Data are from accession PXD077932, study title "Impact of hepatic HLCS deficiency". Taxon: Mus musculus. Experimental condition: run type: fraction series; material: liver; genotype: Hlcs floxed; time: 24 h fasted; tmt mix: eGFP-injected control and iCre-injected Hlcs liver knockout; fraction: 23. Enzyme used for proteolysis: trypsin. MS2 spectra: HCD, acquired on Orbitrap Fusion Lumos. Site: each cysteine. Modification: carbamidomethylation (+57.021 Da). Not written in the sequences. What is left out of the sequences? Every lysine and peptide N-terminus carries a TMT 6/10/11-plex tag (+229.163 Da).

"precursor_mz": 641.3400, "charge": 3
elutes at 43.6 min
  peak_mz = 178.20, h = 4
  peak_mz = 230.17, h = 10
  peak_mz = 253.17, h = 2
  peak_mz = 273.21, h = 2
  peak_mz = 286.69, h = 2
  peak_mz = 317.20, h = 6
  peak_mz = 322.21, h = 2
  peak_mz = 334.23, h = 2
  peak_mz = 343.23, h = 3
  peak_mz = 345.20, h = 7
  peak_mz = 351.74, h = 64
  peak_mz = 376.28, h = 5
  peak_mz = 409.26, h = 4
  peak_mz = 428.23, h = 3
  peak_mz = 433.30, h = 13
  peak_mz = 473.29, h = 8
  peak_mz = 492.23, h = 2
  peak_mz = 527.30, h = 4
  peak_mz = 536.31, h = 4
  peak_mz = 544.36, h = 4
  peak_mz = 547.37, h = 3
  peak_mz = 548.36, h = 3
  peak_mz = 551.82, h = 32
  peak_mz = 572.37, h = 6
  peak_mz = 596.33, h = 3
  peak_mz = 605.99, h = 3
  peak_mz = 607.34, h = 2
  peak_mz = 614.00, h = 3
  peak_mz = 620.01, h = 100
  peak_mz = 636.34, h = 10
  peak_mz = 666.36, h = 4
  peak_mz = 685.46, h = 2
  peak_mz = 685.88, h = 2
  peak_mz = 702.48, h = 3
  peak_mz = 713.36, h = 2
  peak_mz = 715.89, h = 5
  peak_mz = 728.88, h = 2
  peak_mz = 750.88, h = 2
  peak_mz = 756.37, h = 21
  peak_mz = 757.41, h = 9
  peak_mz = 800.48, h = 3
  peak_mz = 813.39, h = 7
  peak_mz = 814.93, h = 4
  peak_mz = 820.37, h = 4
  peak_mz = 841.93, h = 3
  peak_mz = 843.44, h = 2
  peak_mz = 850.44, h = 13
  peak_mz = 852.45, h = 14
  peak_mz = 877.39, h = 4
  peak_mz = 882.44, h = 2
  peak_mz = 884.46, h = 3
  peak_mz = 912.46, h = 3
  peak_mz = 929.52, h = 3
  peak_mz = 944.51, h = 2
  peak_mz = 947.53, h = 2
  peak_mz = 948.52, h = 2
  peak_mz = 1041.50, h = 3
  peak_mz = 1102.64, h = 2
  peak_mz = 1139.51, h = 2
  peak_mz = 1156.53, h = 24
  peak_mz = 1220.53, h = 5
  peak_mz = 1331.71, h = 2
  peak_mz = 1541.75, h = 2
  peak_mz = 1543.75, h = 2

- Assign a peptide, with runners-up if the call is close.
  DM(+15.99)VNDGVEDLRGK
Match probability: 0.99
Competing matches: nothing close

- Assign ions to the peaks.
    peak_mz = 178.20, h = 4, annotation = none
  peak_mz = 230.17, h = 10, annotation = cleaved tag
  peak_mz = 253.17, h = 2, annotation = none
  peak_mz = 273.21, h = 2, annotation = none
  peak_mz = 286.69, h = 2, annotation = y3-NH3++
  peak_mz = 317.20, h = 6, annotation = a1
  peak_mz = 322.21, h = 2, annotation = none
  peak_mz = 334.23, h = 2, annotation = none
  peak_mz = 343.23, h = 3, annotation = y4-NH3++
  peak_mz = 345.20, h = 7, annotation = b1
  peak_mz = 351.74, h = 64, annotation = y4++
  peak_mz = 376.28, h = 5, annotation = y1
  peak_mz = 409.26, h = 4, annotation = y5++
  peak_mz = 428.23, h = 3, annotation = b2-CH4SO
  peak_mz = 433.30, h = 13, annotation = y2
  peak_mz = 473.29, h = 8, annotation = none
  peak_mz = 492.23, h = 2, annotation = b2
  peak_mz = 527.30, h = 4, annotation = b3-CH4SO
  peak_mz = 536.31, h = 4, annotation = none
  peak_mz = 544.36, h = 4, annotation = none
  peak_mz = 547.37, h = 3, annotation = none
  peak_mz = 548.36, h = 3, annotation = none
  peak_mz = 551.82, h = 32, annotation = y8++
  peak_mz = 572.37, h = 6, annotation = y3-NH3
  peak_mz = 596.33, h = 3, annotation = none
  peak_mz = 605.99, h = 3, annotation = none
  peak_mz = 607.34, h = 2, annotation = none
  peak_mz = 614.00, h = 3, annotation = none
  peak_mz = 620.01, h = 100, annotation = prec-CH4SO+++
  peak_mz = 636.34, h = 10, annotation = none
  peak_mz = 666.36, h = 4, annotation = y10++
  peak_mz = 685.46, h = 2, annotation = y4-NH3
  peak_mz = 685.88, h = 2, annotation = none
  peak_mz = 702.48, h = 3, annotation = y4
  peak_mz = 713.36, h = 2, annotation = none
  peak_mz = 715.89, h = 5, annotation = y11++
  peak_mz = 728.88, h = 2, annotation = none
  peak_mz = 750.88, h = 2, annotation = none
  peak_mz = 756.37, h = 21, annotation = b5-CH4SO
  peak_mz = 757.41, h = 9, annotation = none
  peak_mz = 800.48, h = 3, annotation = y5-NH3
  peak_mz = 813.39, h = 7, annotation = b6-CH4SO
  peak_mz = 814.93, h = 4, annotation = none
  peak_mz = 820.37, h = 4, annotation = b5
  peak_mz = 841.93, h = 3, annotation = none
  peak_mz = 843.44, h = 2, annotation = none
  peak_mz = 850.44, h = 13, annotation = none
  peak_mz = 852.45, h = 14, annotation = none
  peak_mz = 877.39, h = 4, annotation = b6
  peak_mz = 882.44, h = 2, annotation = none
  peak_mz = 884.46, h = 3, annotation = none
  peak_mz = 912.46, h = 3, annotation = b7-CH4SO
  peak_mz = 929.52, h = 3, annotation = y6-NH3
  peak_mz = 944.51, h = 2, annotation = none
  peak_mz = 947.53, h = 2, annotation = none
  peak_mz = 948.52, h = 2, annotation = none
  peak_mz = 1041.50, h = 3, annotation = b8-CH4SO
  peak_mz = 1102.64, h = 2, annotation = y8
  peak_mz = 1139.51, h = 2, annotation = none
  peak_mz = 1156.53, h = 24, annotation = b9-CH4SO
  peak_mz = 1220.53, h = 5, annotation = b9
  peak_mz = 1331.71, h = 2, annotation = y10
  peak_mz = 1541.75, h = 2, annotation = none
  peak_mz = 1543.75, h = 2, annotation = none

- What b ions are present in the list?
  b1, b2, b5, b6 and b9.